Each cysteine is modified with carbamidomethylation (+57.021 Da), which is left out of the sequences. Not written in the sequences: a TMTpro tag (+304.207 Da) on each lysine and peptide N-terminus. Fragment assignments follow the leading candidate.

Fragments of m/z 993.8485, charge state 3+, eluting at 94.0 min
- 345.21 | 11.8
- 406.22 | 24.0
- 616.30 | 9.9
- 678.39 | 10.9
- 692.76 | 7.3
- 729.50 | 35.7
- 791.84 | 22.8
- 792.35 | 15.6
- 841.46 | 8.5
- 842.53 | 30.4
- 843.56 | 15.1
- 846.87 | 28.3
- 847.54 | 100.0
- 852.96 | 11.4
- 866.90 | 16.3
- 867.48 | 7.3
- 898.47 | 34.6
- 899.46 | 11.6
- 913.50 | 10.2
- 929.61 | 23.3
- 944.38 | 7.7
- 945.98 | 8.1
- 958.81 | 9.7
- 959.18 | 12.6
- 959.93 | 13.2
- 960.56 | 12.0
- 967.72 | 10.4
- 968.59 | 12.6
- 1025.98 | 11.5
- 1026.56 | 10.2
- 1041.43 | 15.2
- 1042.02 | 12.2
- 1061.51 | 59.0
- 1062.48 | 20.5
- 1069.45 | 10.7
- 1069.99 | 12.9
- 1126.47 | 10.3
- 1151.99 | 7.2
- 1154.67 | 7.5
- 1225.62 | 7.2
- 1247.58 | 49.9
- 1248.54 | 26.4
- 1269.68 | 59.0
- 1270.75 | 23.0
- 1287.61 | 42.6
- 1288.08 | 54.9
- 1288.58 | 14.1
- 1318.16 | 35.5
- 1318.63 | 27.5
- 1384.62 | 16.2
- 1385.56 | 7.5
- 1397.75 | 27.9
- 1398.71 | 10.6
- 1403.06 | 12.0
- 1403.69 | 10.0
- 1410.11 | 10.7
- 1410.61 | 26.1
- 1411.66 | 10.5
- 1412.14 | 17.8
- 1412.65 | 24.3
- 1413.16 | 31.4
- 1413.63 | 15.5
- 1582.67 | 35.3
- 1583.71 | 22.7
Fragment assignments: 1061.51 [y9]; 1269.68 [b10]; 1288.08 [y23^2]; 1247.58 [y10]; 729.50 [b4]; 1318.16 [b21^2]; 1582.67 [y13]; 898.47 [y8]; 842.53 [b5]; 846.87 [y14-H2O^2]; 1397.75 [b11]; 1248.54 [y10+i]; 406.22 [b1]; 929.61 [b6]; 1270.75 [b10+i]; 791.84 [y13^2]; 1583.71 [y13+i]; 1062.48 [y9+i]; 866.90 [b14^2]; 1384.62 [y11]; 1041.43 [b16^2]; 843.56 [b5+i]; 959.93 [b15^2]; 968.59 [b7-H2O]; 1403.06 [b23^2]; 345.21 [y3]; 899.46 [y8+i]; 1025.98 [y18^2]; 678.39 [y6]; 1069.45 [y19^2]; 1398.71 [b11+i]; 1126.47 [y20^2]; 913.50 [y15^2]; 616.30 [b3]; 841.46 [y7]; 1154.67 [b9]; 1385.56 [y11+i]; 692.76 [y11^2]; 1151.99 [b18^2]; 1225.62 [b19^2]
Peptide call: TPLIISGPADQPTHWYGYFADAVR
ID confidence: very high, 99%
Mods: only the fixed ones
Formula: C133[13C]7H204N32[15N]2O38
Precursor error: -0.5 ppm
Precursor neutral mass: 2978.524 Da
Stretches of unproven order: P2-L3, G7-A9, P12-T13, A20-D21, A22-V23

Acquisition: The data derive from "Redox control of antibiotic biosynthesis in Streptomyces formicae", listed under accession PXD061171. The sample was obtained from Streptomyces formicae. Digested with trypsin. These are CID spectra acquired on Orbitrap Eclipse. Expect fragment mass errors of up to 0.5 m/z.